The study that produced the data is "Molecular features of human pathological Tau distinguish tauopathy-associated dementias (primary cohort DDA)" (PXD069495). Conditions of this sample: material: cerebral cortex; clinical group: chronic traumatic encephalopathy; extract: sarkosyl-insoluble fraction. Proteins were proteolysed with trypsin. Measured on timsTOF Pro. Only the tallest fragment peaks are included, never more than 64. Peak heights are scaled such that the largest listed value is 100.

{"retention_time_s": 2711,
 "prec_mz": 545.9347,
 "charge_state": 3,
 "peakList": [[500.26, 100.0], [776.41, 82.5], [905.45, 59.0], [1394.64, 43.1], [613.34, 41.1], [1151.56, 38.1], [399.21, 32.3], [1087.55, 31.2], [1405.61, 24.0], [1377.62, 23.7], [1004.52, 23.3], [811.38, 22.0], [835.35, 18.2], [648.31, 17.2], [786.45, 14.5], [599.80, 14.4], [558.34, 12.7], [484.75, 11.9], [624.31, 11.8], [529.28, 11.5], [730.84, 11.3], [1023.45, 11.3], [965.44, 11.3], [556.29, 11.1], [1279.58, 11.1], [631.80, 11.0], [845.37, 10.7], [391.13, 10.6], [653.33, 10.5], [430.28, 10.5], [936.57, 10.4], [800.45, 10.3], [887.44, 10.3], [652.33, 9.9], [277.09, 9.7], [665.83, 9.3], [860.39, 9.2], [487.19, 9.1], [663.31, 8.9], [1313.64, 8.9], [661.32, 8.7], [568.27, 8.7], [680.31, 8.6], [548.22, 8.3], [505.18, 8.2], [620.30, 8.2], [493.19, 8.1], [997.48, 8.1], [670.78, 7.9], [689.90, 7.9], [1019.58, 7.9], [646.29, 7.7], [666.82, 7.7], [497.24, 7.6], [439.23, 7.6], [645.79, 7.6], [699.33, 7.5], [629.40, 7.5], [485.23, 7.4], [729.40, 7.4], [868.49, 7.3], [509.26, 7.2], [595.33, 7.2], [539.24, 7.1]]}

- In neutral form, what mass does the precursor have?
  The expression (m/z − 1.00728) × 3 evaluates to 1634.782 Da.

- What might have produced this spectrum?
  AGLNEM[Oxidation]VEYITHSR
Certainty: very high, 99%

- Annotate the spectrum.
  y3 = 399.21, y4 = 500.26, y5 = 613.34, y6 = 776.41, y7 = 905.45, y8 = 1004.52, y9 = 1151.56, y11 = 1394.64, b8 = 860.39, b9 = 1023.45, y5-H2O = 595.33, y7-H2O = 887.44, y9-CH4SO = 1087.55, y10-H2O++ = 631.80, y11-NH3 = 1377.62, b6-CH4SO = 568.27, internal ITHS = 439.23

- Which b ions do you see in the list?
  b8 and b9.

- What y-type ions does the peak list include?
  y3, y4, y5, y6, y7, y8, y9 and y11.

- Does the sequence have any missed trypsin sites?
  No.

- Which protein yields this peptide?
  Serine/threonine-protein phosphatase 2A 56 kDa regulatory subunit delta isoform (PPP2R5D, Q14738), residues 147 to 160.